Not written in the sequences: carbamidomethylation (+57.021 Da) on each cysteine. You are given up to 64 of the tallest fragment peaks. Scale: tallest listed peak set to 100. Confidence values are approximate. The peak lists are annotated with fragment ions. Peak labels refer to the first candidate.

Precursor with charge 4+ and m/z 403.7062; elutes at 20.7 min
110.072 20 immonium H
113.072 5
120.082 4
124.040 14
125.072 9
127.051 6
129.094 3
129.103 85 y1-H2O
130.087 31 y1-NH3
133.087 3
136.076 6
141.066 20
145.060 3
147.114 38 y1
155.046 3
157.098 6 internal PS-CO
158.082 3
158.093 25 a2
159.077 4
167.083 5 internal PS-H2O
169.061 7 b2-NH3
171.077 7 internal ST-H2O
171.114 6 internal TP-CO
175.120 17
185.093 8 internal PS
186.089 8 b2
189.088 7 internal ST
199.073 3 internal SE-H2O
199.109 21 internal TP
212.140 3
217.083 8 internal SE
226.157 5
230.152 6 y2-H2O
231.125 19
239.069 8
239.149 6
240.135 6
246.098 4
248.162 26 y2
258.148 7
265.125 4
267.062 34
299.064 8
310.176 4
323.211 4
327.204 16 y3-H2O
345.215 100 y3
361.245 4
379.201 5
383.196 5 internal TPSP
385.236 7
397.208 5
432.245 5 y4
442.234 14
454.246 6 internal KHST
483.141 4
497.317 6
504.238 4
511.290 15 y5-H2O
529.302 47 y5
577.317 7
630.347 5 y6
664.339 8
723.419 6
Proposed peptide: NADSEIKHSTPSPTK
Chance of being right: 99%
Calculated monoisotopic mass: 1610.7900 Da | Bond coverage: 7 of 14

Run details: The sample analysed here came from Homo sapiens. Cleaved with trypsin. MS/MS fragmentation: HCD.